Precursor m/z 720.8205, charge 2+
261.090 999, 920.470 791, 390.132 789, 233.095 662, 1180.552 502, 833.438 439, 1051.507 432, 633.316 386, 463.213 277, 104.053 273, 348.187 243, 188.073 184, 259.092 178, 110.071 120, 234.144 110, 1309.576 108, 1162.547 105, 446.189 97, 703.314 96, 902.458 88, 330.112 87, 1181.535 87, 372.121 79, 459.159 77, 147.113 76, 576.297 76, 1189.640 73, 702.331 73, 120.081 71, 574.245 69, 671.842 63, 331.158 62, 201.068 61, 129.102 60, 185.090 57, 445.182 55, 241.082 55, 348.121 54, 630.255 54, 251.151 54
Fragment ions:
| m/z | ion |
|---|---|
| 147.113 | y1 +K |
| 234.144 | y2 +S |
| 348.187 | y3 +N |
| 463.213 | y4 +D |
| 576.297 | y5 +L |
| 633.316 | y6 +G |
| 833.438 | y8 +LS |
| 920.470 | y9 +S |
| 1051.507 | y10 +M |
| 1180.552 | y11 +E |
| 1309.576 | y12 +E |
| 261.090 | b2 +ME |
| 390.132 | b3 +E |
| 129.102 | y1-H2O |
| 331.158 | y3-NH3 |
| 446.189 | y4-NH3 |
| 702.331 | y7-H2O |
| 902.458 | y9-H2O |
| 1162.547 | y11-H2O |
| 372.121 | b3-H2O |
| 233.095 | a2 |
| 241.082 | EE-H2O internal |
| 259.092 | EE internal |
| 330.112 | EMS-H2O internal |
| 348.121 | EMS internal |
| 104.053 | immonium M |
First choice: MEEMSLSGLDNSK
Reliability: very high
Formula: C57H97N15O24S2
Calculated mass: 1439.6272 Da
Explained intensity: 86%
Cleavages seen: 11 of 12
Observed mass: 1439.626 Da

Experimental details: Sample details: run type: standard. Fragmentation used: HCD. Origin: chemical peptide synthesis.